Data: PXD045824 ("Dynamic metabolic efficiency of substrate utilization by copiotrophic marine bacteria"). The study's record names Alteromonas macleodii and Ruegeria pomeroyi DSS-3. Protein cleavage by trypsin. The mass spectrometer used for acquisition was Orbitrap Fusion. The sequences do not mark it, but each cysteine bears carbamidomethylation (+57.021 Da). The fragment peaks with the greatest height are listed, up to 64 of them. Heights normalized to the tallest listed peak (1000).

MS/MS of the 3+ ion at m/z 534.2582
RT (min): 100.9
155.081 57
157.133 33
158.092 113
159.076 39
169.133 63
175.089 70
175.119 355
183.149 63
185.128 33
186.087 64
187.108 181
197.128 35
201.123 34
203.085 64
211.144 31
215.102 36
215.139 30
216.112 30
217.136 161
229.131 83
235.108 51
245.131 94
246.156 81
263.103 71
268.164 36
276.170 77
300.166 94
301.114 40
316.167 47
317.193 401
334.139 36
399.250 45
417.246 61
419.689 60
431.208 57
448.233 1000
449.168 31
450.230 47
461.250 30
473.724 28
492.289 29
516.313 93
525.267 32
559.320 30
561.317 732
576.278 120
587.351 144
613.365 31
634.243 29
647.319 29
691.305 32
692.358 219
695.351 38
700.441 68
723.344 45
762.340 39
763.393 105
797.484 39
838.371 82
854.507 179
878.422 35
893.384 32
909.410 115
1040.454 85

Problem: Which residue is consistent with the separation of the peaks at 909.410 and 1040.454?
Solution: Observed 131.044, residue mass 131.040, matched to methionine (M).

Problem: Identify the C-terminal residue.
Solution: Arginine, written R.

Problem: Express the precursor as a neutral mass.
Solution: 1599.753 Da; that is (m/z − 1.00728) times 3.

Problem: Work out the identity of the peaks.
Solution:
m/z 175.119: y1
m/z 246.156: y2
m/z 317.193: y3
m/z 448.233: y4
m/z 561.317: y5
m/z 692.358: y6
m/z 763.393: y7
m/z 878.422: y8
m/z 276.170: b2
m/z 461.250: b4
m/z 576.278: b5
m/z 723.344: b6
m/z 838.371: b7
m/z 419.689: b7++
m/z 909.410: b8
m/z 1040.454: b9
m/z 158.092: y1-NH3
m/z 229.131: y2-NH3
m/z 300.166: y3-NH3
m/z 431.208: y4-NH3
m/z 695.351: a6
m/z 175.089: internal AM-CO
m/z 186.087: internal NA
m/z 203.085: internal AM
m/z 217.136: internal ML-CO
m/z 235.108: internal DF-CO
m/z 245.131: internal ML
m/z 263.103: internal DF
m/z 301.114: internal NAD
m/z 316.167: internal AML
m/z 334.139: internal ADF
m/z 449.168: internal ADFD

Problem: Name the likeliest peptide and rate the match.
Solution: FKNADFDAMLMAAR
How sure: 99%
Runners-up: none in contention

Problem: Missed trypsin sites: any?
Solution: Missed sites: 1, after K2.